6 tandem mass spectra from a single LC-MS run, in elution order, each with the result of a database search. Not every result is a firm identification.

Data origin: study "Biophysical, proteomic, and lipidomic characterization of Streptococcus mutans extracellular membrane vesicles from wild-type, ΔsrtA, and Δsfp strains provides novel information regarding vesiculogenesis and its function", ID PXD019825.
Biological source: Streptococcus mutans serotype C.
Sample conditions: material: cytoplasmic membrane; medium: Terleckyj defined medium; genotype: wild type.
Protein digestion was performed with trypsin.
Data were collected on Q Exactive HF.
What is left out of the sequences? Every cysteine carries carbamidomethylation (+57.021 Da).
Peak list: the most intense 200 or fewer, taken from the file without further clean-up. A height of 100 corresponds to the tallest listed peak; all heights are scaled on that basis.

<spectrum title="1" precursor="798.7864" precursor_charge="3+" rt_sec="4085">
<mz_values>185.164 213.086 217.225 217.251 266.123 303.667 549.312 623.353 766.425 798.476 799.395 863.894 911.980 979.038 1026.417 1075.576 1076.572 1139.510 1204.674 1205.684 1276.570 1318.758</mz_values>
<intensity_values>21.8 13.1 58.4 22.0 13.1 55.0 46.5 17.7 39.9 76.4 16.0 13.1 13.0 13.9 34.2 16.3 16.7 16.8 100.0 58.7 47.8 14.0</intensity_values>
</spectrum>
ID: GLIHQPNTSKLPDLINGIHAVR selected as M+1 60%
Assigned peaks:
766.425 → y7
1204.674 → y11
549.312 → b5
1076.572 → b10
1205.684 → y11 13C

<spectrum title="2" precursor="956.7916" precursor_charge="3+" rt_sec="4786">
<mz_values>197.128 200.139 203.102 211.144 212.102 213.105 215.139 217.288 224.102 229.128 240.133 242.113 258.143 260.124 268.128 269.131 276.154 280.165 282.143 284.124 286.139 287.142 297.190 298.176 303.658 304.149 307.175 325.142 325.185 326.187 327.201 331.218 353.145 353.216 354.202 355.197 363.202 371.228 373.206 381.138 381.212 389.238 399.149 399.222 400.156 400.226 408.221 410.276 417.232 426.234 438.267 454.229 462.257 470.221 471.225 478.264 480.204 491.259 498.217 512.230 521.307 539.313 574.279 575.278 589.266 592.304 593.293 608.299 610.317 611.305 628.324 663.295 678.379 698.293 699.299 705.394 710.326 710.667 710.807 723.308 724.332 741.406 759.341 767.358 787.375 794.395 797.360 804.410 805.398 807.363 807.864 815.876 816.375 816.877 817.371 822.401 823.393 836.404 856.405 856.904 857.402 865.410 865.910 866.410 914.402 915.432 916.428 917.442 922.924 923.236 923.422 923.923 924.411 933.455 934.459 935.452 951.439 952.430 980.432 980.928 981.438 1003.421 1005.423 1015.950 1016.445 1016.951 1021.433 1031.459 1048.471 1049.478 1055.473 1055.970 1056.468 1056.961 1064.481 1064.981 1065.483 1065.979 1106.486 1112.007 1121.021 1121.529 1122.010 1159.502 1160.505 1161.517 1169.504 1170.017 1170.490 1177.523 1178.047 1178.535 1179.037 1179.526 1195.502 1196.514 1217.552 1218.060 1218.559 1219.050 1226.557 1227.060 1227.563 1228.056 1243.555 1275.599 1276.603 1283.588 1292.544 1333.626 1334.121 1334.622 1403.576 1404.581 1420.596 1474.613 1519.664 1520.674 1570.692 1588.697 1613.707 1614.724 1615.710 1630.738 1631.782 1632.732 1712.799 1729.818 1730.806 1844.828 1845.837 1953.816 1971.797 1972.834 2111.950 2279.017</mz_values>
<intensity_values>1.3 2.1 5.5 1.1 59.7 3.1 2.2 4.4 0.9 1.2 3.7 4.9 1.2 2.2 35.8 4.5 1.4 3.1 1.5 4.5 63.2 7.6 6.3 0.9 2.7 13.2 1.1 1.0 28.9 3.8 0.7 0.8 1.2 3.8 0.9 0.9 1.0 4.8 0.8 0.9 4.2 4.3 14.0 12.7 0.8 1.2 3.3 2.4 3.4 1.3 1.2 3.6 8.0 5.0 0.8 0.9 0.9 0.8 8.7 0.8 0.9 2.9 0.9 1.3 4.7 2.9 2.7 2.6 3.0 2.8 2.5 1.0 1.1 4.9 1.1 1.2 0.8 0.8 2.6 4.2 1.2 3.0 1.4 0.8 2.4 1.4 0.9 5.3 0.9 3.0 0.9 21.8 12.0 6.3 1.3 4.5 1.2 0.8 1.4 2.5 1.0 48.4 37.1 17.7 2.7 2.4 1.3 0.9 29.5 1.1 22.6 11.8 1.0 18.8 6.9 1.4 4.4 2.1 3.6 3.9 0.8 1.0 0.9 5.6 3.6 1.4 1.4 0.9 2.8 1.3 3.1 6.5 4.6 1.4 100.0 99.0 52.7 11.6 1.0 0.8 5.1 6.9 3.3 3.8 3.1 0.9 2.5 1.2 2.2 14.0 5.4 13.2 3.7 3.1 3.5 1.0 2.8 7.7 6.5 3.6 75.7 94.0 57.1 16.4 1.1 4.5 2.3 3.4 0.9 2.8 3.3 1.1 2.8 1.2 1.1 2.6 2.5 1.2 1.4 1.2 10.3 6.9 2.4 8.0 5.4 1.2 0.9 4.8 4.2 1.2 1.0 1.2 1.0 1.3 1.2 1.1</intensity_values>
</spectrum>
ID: TTTLPNIPADDVPLGADEDENVEMRR 99%
Molecular formula: C119H194N34O46S | Calculated mass: 2867.3607 Da | From protein: Serine--tRNA ligase (serS, Q8DSB7) | Position in protein: 101-126
Assigned peaks:
331.218 → y2
462.257 → y3
804.410 → y6
933.455 → y7
1048.471 → y8
1177.523 → y9
589.266 → y9²⁺
1292.544 → y10
1420.596 → y12
710.807 → y12²⁺
767.358 → y13²⁺
1630.738 → y14
815.876 → y14²⁺
1729.818 → y15
865.410 → y15²⁺
1844.828 → y16
922.924 → y16²⁺
980.432 → y17²⁺
1015.950 → y18²⁺
1064.481 → y19²⁺
1121.021 → y20²⁺
1178.047 → y21²⁺
1226.557 → y22²⁺
1333.626 → y24²⁺
203.102 → b2
304.149 → b3
417.232 → b4
628.324 → b6
741.406 → b7
574.279 → y4-NH3
787.375 → y6-NH3
915.432 → y7-H2O
1031.459 → y8-NH3
1159.502 → y9-H2O
1403.576 → y12-NH3
1613.707 → y14-NH3
807.363 → y14-NH3²⁺
1712.799 → y15-NH3
856.405 → y15-H2O²⁺
856.904 → y15-NH3²⁺
914.402 → y16-NH3²⁺
1055.473 → y19-H2O²⁺
1055.970 → y19-NH3²⁺
1112.007 → y20-H2O²⁺
1217.552 → y22-H2O²⁺
1218.060 → y22-NH3²⁺
286.139 → b3-H2O
399.222 → b4-H2O
610.317 → b6-H2O
611.305 → b6-NH3
276.154 → a3
389.238 → a4
197.128 → int. VP
211.144 → int. LP
212.102 → int. PN
215.139 → int. TL
284.124 → int. PAD
325.185 → int. LPN
399.149 → int. PADD
426.234 → int. TLPN
438.267 → int. LPNI
454.229 → int. PLGAD
498.217 → int. PADDV
608.299 → int. PNIPAD
213.105 → int. PN 13C
287.142 → b3-H2O 13C
326.187 → int. LPN 13C
400.156 → int. PADD 13C
400.226 → b4-H2O 13C
807.864 → y14-NH3²⁺ 13C
816.375 → y14²⁺ 13C
816.877 → y14²⁺ 13C2
857.402 → y15-NH3²⁺ 13C
865.910 → y15²⁺ 13C
866.410 → y15²⁺ 13C2
916.428 → y7-H2O 13C
923.422 → y16²⁺ 13C
923.923 → y16²⁺ 13C2
934.459 → y7 13C
980.928 → y17²⁺ 13C
981.438 → y17²⁺ 13C2
1016.445 → y18²⁺ 13C
1016.951 → y18²⁺ 13C2
1049.478 → y8 13C
1056.468 → y19-NH3²⁺ 13C
1056.961 → y19-NH3²⁺ 13C2
1064.981 → y19²⁺ 13C
1065.483 → y19²⁺ 13C2
1065.979 → y19²⁺ 13C3
1121.529 → y20²⁺ 13C
1160.505 → y9-H2O 13C
1161.517 → y9-H2O 13C2
1178.535 → y9 13C
1218.559 → y22-NH3²⁺ 13C
1219.050 → y22-NH3²⁺ 13C2
1227.060 → y22²⁺ 13C
1227.563 → y22²⁺ 13C2
1228.056 → y22²⁺ 13C3
1334.121 → y24²⁺ 13C
1334.622 → y24²⁺ 13C2
1404.581 → y12-NH3 13C
1845.837 → y16 13C

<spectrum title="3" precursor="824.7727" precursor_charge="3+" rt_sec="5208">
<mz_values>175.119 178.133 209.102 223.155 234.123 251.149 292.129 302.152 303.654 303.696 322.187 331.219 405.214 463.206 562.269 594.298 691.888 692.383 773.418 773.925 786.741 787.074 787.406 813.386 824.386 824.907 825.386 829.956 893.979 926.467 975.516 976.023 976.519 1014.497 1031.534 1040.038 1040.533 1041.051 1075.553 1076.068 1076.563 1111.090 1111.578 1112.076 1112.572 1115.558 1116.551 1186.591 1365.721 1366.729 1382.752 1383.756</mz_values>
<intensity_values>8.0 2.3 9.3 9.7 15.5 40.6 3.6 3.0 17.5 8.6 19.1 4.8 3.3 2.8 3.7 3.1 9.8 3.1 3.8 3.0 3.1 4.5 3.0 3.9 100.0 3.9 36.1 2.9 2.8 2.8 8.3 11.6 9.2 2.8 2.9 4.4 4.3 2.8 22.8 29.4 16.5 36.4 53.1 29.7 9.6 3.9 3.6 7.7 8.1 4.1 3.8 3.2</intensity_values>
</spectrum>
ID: IHAAEYQLYPQVLESLGVERR selected as M+1 99%
Molecular formula: C111H175N31O33 | Calculated mass: 2470.2969 Da | From protein: Phosphoribosylglycinamide formyltransferase (purN, A0AAX1K1L7) | Position in protein: 164-184
Assigned peaks:
175.119 → y1
331.219 → y2
1382.752 → y12
691.888 → y12²⁺
773.418 → y13²⁺
829.956 → y14²⁺
893.979 → y15²⁺
975.516 → y16²⁺
1040.038 → y17²⁺
1075.553 → y18²⁺
1111.090 → y19²⁺
786.741 → y20³⁺
251.149 → b2
322.187 → b3
813.386 → b7
926.467 → b8
1186.591 → b10
1365.721 → y12-NH3
1031.534 → y17-NH3²⁺
223.155 → a2
209.102 → int. HA
292.129 → int. YQ
405.214 → int. YQL
773.925 → y13²⁺ 13C
787.074 → y20³⁺ 13C
787.406 → y20³⁺ 13C2
976.023 → y16²⁺ 13C
976.519 → y16²⁺ 13C2
1040.533 → y17²⁺ 13C
1366.729 → y12-NH3 13C
1383.756 → y12 13C

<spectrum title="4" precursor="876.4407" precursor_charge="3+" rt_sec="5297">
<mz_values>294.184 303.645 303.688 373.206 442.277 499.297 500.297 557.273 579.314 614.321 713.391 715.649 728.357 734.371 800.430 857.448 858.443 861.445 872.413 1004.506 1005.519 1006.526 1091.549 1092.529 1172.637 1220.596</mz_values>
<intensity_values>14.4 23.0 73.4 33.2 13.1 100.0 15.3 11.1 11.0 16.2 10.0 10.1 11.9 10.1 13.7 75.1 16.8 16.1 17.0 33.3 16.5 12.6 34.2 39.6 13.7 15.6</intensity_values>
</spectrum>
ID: VDYEKVTGLVNSTESFGSVDGPGIR selected as M+1 85%
Molecular formula: C114H180N30O41 | Calculated mass: 2625.2922 Da | From protein: Pyruvate formate-lyase-activating enzyme (act, O68575) | Position in protein: 5-29
Assigned peaks:
442.277 → y4
499.297 → y5
614.321 → y6
713.391 → y7
800.430 → y8
857.448 → y9
1004.506 → y10
1091.549 → y11
1220.596 → y12
734.371 → b6
500.297 → y5 13C

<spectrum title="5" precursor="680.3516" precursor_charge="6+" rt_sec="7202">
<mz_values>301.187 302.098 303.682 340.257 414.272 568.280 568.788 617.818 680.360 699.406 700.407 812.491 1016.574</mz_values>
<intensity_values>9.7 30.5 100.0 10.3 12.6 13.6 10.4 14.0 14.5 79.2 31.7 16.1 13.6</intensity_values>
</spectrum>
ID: LILPVDSKEANAFADYTEVKDTEGAAVDPGFLGLDIGPK selected as M+1 55%; LILPVDSKEAN(deam)AFADYTEVKDTEGAAVDPGFLGLDIGPK 5%
Assigned peaks (best match):
301.187 → y3
414.272 → y4
699.406 → y7
812.491 → y8
1016.574 → y10
340.257 → b3
700.407 → y7 13C

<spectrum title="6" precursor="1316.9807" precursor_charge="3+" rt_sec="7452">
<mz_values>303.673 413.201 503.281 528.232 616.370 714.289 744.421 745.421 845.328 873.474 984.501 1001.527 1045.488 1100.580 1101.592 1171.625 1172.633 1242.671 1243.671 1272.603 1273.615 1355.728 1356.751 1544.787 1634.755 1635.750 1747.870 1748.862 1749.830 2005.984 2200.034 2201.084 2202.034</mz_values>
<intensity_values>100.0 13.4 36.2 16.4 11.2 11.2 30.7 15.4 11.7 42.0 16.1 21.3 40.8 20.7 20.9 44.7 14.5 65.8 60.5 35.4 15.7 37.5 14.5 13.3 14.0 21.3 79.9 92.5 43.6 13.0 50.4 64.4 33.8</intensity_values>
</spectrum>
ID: KGGVMACNQVGGLSGAFIPVSEDEGMIAAVQEGALNLEK selected as M+2 90%
Molecular formula: C168H276N46O57S3 | Calculated mass: 3945.9275 Da | From protein: UPF0210 protein SMU_73 (SMU_73, Q8DWH7) | Position in protein: 311-349
Assigned peaks:
503.281 → y4
616.370 → y5
744.421 → y7
873.474 → y8
1001.527 → y9
1100.580 → y10
1171.625 → y11
1242.671 → y12
1355.728 → y13
2200.034 → y21
1273.615 → y38³⁺
1045.488 → b10
1272.603 → b13
1634.755 → b17
1747.870 → b18
984.501 → y9-NH3
413.201 → int. PVSE
528.232 → int. PVSED
745.421 → y7 13C
1101.592 → y10 13C
1172.633 → y11 13C
1243.671 → y12 13C
1635.750 → b17 13C
1748.862 → b18 13C